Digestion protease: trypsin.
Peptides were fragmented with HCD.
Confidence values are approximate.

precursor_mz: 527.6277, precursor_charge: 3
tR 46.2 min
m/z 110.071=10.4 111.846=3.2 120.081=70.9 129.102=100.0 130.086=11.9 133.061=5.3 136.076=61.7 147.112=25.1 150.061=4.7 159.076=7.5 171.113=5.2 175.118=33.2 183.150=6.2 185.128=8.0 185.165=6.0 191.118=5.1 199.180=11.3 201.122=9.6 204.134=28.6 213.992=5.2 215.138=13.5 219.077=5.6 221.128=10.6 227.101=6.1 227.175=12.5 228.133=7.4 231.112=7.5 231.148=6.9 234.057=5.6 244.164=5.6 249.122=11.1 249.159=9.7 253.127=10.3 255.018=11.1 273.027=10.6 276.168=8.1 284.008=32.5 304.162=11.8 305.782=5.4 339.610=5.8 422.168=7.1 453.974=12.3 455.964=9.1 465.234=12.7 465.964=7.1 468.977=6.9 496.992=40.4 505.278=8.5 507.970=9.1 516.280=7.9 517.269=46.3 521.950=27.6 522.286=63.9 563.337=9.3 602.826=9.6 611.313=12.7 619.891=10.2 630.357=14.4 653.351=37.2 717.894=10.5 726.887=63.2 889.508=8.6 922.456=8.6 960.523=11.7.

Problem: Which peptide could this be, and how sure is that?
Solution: KFTMLALRDLGMGK (99%)

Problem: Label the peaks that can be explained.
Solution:
ion	m/z
y1 +K	147.112
y2 +G	204.134
y5 +LGM	505.278
y9	960.523
y11++ +ML	602.826
y12++ +T	653.351
y13++ +F	726.887
b2 +KF	276.168
y1-H2O	129.102
y1-NH3	130.086
p-NH3+++	521.950
imm F	120.081

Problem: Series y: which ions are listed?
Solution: y1, y2, y5, y9, y11, y12 and y13.

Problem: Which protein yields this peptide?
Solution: Cytochrome P450 2S1 (CYP2S1, Q96SQ9), residues 129 to 142.